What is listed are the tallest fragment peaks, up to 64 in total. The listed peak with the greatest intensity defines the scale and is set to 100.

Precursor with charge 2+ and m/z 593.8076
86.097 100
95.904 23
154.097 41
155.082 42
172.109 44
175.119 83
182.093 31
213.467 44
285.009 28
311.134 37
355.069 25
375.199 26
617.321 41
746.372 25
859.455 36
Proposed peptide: QAGALELEAER, 99%
Modified residues: none; Molecular formula: C49H83N15O19; Theoretical neutral mass: 1185.5990 Da; Explained intensity: 68%; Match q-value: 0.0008
Ion assignments:
86.097 100 imm L/I
95.904 23 ?
154.097 41 ?
155.082 42 ?
172.109 44 a2+
175.119 83 y1+
182.093 31 b2-H2O+
213.467 44 ?
285.009 28 ?
311.134 37 b4-NH3+
355.069 25 ?
375.199 26 y3+
617.321 41 y5+
746.372 25 y6+
859.455 36 y7+

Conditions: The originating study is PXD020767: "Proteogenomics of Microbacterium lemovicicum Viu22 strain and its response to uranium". Sampled organism(s): Microbacterium sp. LEw-1055. The sample: strain: Viu22. Digestion protease: trypsin. Data were collected on Q Exactive HF.